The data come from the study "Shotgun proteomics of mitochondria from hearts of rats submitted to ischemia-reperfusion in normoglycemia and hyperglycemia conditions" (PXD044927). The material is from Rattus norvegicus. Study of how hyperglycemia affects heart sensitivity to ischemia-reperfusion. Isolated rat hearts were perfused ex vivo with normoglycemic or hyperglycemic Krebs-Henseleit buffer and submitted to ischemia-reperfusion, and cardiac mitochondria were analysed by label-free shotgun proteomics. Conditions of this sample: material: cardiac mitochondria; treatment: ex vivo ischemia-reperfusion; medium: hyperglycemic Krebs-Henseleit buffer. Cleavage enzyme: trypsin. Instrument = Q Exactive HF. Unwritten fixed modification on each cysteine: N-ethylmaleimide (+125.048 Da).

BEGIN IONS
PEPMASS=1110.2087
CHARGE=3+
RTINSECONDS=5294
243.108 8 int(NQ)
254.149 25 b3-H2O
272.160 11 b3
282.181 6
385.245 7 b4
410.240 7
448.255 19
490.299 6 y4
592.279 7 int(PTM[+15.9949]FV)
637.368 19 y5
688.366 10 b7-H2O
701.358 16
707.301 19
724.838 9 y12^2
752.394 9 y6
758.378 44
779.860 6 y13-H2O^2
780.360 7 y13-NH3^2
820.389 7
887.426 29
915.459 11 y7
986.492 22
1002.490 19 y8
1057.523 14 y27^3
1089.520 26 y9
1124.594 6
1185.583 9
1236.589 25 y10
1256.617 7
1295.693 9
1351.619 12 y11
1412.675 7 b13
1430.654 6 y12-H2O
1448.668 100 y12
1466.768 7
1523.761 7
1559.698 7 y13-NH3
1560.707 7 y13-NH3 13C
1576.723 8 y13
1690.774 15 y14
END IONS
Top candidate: GTLLYGTPTM[+15.9949]FVDILNQPDFSSYDFTTIR (secure, 99%)
Mods: oxidation on M10 | Monoisotopic mass: 3327.6009 Da | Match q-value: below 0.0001